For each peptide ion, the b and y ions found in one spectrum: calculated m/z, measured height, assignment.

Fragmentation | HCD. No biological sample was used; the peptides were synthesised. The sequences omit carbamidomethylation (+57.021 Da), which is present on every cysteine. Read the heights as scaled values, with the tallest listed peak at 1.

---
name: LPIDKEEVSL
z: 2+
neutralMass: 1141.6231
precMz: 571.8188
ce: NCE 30
masses: [132.102, 211.144, 219.134, 318.202, 324.228, 413.221, 439.255, 462.755, 506.271, 515.277, 567.350, 696.393, 704.383, 819.409, 825.435, 924.504, 932.494, 1011.536, 1029.546]
heights: [0.18, 0.21, 0.46, 0.02, 0.03, 0.02, 0.03, 0.05, 0.12, 1.00, 0.02, 0.03, 0.03, 0.27, 0.13, 0.20, 0.29, 0.08, 0.21]
assignment: ["y(1)", "b(2)", "y(2)", "y(3)", "b(3)", "b(7)²⁺", "b(4)", "b(8)²⁺", "b(9)²⁺", "y(9)²⁺", "b(5)", "b(6)", "y(6)", "y(7)", "b(7)", "b(8)", "y(8)", "b(9)", "y(9)"]

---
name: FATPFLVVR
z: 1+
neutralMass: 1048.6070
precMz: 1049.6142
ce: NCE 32
masses: [175.119, 219.113, 274.187, 320.160, 486.340, 564.282, 677.366, 730.461, 776.434]
heights: [1.00, 0.14, 0.13, 0.17, 0.20, 0.13, 0.38, 0.32, 0.37]
assignment: ["y(1)", "b(2)", "y(2)", "b(3)", "y(4)", "b(5)", "b(6)", "y(6)", "b(7)"]

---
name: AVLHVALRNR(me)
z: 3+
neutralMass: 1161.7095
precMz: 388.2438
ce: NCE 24
masses: [171.113, 189.135, 322.204, 371.738, 440.267, 496.809, 546.343, 643.400]
heights: [0.09, 0.03, 0.03, 0.13, 0.43, 1.00, 0.07, 0.01]
assignment: ["b(2)", "y(1)", "y(5)²⁺", "y(6)²⁺", "y(7)²⁺", "y(8)²⁺", "y(9)²⁺", "y(5)"]

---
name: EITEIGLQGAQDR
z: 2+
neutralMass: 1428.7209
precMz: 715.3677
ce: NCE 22
masses: [175.119, 243.134, 290.146, 344.182, 418.204, 473.224, 479.259, 489.242, 543.781, 546.263, 586.308, 594.304, 643.330, 650.846, 674.322, 756.414, 787.406, 844.427, 884.472, 941.494, 957.511, 1012.531, 1086.554, 1140.589, 1187.601]
heights: [0.04, 0.16, 0.08, 0.17, 0.12, 0.47, 0.10, 0.08, 0.04, 0.56, 0.31, 0.36, 0.11, 0.01, 0.37, 0.09, 0.15, 1.00, 0.07, 0.02, 0.23, 0.02, 0.08, 0.01, 0.12]
assignment: ["y(1)", "b(2)", "y(2)", "b(3)", "y(3)", "b(4)", "y(9)²⁺", "y(4)", "y(10)²⁺", "y(5)", "b(5)", "y(11)²⁺", "b(6)", "y(12)²⁺", "y(6)", "b(7)", "y(7)", "y(8)", "b(8)", "b(9)", "y(9)", "b(10)", "y(10)", "b(11)", "y(11)"]

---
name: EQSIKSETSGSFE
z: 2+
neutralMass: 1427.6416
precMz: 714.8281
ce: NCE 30
masses: [148.060, 258.108, 295.129, 345.140, 382.161, 458.225, 526.214, 627.262, 641.302, 673.352, 802.394, 903.442, 971.432, 990.474, 1047.495, 1084.516, 1134.527, 1171.548]
heights: [0.37, 0.19, 1.00, 0.07, 0.05, 0.04, 0.06, 0.03, 0.04, 0.04, 0.06, 0.06, 0.20, 0.05, 0.05, 0.03, 0.21, 0.27]
assignment: ["y(1)", "b(2)", "y(2)", "b(3)", "y(3)", "b(4)", "y(5)", "y(6)", "b(12)²⁺", "b(6)", "b(7)", "b(8)", "y(9)", "b(9)", "b(10)", "y(10)", "b(11)", "y(11)"]

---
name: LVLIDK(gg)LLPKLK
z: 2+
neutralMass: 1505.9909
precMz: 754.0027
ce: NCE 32
masses: [147.113, 213.160, 260.197, 326.244, 388.292, 485.345, 591.384, 598.429, 647.926, 697.461, 711.513, 909.577, 953.651, 1022.661, 1068.678, 1181.762, 1294.846]
heights: [0.26, 0.83, 0.29, 0.40, 0.11, 1.00, 0.23, 0.23, 0.57, 0.20, 0.18, 0.14, 0.20, 0.14, 0.72, 0.52, 0.48]
assignment: ["y(1)", "b(2)", "y(2)", "b(3)", "y(3)", "y(4)", "y(9)²⁺", "y(5)", "y(10)²⁺", "y(11)²⁺", "y(6)", "b(7)", "y(7)", "b(8)", "y(8)", "y(9)", "y(10)"]

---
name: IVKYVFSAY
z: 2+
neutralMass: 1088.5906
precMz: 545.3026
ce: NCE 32
masses: [182.081, 213.160, 253.118, 340.150, 341.255, 487.219, 504.318, 586.287, 603.386, 750.455, 837.487, 877.445, 908.524, 976.514]
heights: [1.00, 0.07, 0.25, 0.03, 0.03, 0.02, 0.10, 0.01, 0.06, 0.05, 0.08, 0.22, 0.07, 0.07]
assignment: ["y(1)", "b(2)", "y(2)", "y(3)", "b(3)", "y(4)", "b(4)", "y(5)", "b(5)", "b(6)", "b(7)", "y(7)", "b(8)", "y(8)"]

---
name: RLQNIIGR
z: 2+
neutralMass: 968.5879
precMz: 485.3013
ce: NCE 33
masses: [175.119, 512.294, 572.352, 625.378, 700.410, 738.462, 795.484, 813.494]
heights: [1.00, 0.33, 0.11, 0.33, 0.22, 0.22, 0.33, 0.56]
assignment: ["y(1)", "b(4)", "y(5)", "b(5)", "y(6)", "b(6)", "b(7)", "y(7)"]

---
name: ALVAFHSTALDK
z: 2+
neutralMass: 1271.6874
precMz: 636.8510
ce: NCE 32
masses: [147.113, 185.128, 262.140, 284.197, 355.234, 375.224, 386.203, 446.261, 459.738, 495.256, 502.302, 544.790, 547.309, 601.332, 634.341, 639.361, 726.393, 771.400, 827.441, 898.478, 918.468, 989.505, 1011.562, 1088.573, 1126.589]
heights: [0.28, 1.00, 0.37, 0.66, 0.24, 0.09, 0.27, 0.08, 0.25, 0.47, 0.04, 0.71, 0.15, 0.14, 0.57, 0.13, 0.06, 0.66, 0.10, 0.12, 0.56, 0.79, 0.08, 0.37, 0.11]
assignment: ["y(1)", "b(2)", "y(2)", "b(3)", "b(4)", "y(3)", "y(7)²⁺", "y(4)", "y(8)²⁺", "y(9)²⁺", "b(5)", "y(10)²⁺", "y(5)", "y(11)²⁺", "y(6)", "b(6)", "b(7)", "y(7)", "b(8)", "b(9)", "y(8)", "y(9)", "b(10)", "y(10)", "b(11)"]

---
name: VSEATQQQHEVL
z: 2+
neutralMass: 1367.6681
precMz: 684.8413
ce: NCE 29
masses: [132.102, 187.108, 316.150, 387.187, 488.235, 497.272, 569.760, 619.294, 753.389, 881.448, 982.495, 1053.532, 1138.512, 1182.575, 1269.607]
heights: [0.10, 0.84, 0.39, 0.46, 0.14, 0.50, 1.00, 0.16, 0.17, 0.38, 1.00, 0.94, 0.45, 0.47, 0.22]
assignment: ["y(1)", "b(2)", "b(3)", "b(4)", "b(5)", "y(4)", "b(10)²⁺", "b(11)²⁺", "y(6)", "y(7)", "y(8)", "y(9)", "b(10)", "y(10)", "y(11)"]

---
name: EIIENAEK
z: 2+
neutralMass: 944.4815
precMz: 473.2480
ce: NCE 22
masses: [147.113, 243.134, 276.155, 347.193, 352.185, 356.218, 408.727, 461.235, 590.278, 703.362]
heights: [0.10, 0.34, 0.06, 0.12, 1.00, 0.02, 0.03, 0.40, 0.86, 0.64]
assignment: ["y(1)", "b(2)", "y(2)", "y(3)", "y(6)²⁺", "b(3)", "y(7)²⁺", "y(4)", "y(5)", "y(6)"]